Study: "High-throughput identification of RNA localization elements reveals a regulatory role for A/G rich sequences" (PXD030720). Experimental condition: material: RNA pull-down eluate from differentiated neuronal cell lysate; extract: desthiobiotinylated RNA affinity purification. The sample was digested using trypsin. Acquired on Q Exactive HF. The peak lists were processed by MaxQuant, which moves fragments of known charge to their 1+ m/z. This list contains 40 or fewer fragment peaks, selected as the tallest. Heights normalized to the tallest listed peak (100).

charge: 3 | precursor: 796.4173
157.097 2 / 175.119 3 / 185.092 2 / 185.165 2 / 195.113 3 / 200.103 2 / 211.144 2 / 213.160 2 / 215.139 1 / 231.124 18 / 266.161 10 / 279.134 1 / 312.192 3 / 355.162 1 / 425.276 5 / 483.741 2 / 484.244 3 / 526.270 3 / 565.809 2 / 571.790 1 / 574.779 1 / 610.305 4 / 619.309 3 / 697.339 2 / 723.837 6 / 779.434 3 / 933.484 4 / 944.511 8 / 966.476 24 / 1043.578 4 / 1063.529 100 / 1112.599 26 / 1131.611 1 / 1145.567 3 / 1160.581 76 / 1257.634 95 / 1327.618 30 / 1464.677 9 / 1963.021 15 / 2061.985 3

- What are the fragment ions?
  1063.529 [y10] | 1257.634 [y12] | 1160.581 [y11] | 1112.599 [b11-H2O] | 966.476 [y9] | 944.511 [b9] | 425.276 [b4] | 1043.578 [b10] | 610.305 [y5] | 195.113 [int(PP)] | 312.192 [int(PIT)] | 175.119 [y1] | 779.434 [b8-H2O] | 619.309 [int(PTSSFV)] | 211.144 [b2] | 483.741 [y9++] | 157.097 [int(SP-CO)] | 185.092 [int(SP)] | 697.339 [y6] | 571.790 [y11-H2O++] | 215.139 [int(IT)]

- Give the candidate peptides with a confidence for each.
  {"IPITPTSSFVSPPPPTASPHSNR": "99%"}

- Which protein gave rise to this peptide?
  Interferon regulatory factor 2-binding protein 2 (Irf2bp2, E9Q1P8), residues 372 to 394.

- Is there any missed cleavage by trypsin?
  The peptide contains none.

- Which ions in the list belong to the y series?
  y1, y5, y6, y9, y10, y11 and y12.

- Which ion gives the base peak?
  That's y10 at m/z 1063.529, in other words the last 10 residues (PPTASPHSNR), charge 1+.